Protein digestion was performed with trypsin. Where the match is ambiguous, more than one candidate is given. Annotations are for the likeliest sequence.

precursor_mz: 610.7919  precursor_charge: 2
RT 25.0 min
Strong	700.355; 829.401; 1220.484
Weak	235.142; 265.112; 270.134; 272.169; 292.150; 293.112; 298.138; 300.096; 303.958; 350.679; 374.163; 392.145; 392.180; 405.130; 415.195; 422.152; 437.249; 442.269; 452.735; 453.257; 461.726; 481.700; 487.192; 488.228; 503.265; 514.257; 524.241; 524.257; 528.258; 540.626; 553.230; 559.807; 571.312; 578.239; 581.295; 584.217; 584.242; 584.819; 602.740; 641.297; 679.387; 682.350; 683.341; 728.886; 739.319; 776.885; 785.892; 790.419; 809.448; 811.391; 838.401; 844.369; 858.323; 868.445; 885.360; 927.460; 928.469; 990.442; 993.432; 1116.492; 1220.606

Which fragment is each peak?
272.169 is y2 | 442.269 is y4 | 571.312 is y5 | 700.355 is y6 | 350.679 is y6 2+ | 829.401 is y7 | 415.195 is y7 2+ | 928.469 is y8 | 293.112 is b2 | 392.180 is b3 | 682.350 is y6-H2O | 683.341 is y6-NH3 | 811.391 is y7-H2O | 374.163 is b3-H2O | 265.112 is a2

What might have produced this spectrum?
EYVEEEGLPR (99%)